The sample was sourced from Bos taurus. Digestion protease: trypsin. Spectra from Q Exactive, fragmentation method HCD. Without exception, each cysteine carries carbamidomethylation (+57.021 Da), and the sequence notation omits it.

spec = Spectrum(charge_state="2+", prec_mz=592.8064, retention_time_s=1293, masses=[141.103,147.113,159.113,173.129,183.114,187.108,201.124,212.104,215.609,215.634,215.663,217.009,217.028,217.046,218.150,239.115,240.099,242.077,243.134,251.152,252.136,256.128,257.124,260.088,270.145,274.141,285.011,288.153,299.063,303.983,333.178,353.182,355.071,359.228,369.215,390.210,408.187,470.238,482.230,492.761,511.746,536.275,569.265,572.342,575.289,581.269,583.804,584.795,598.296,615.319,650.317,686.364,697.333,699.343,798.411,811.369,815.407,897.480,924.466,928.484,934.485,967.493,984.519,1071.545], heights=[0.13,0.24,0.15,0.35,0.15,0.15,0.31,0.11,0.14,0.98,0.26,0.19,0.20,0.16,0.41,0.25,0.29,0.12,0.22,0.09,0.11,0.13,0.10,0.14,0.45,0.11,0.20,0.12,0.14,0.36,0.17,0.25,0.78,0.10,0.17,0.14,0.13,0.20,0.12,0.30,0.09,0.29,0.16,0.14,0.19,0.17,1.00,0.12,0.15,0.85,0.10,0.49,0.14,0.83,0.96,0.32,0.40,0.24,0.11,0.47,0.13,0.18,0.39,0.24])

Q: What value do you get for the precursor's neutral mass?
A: Applying (m/z − 1.00728) × 2 yields 1183.598 Da.

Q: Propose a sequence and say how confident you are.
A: QQLEAPQSQR [99%]

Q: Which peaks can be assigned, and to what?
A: 390.210 is y3, 615.319 is y5, 686.364 is y6, 815.407 is y7, 928.484 is y8, 257.124 is b2, 598.296 is y5-17, 239.115 is b2-18, 240.099 is b2-17, 353.182 is b3-17, 482.230 is b4-17, 650.317 is b6-17, 583.804 is precursor-18^2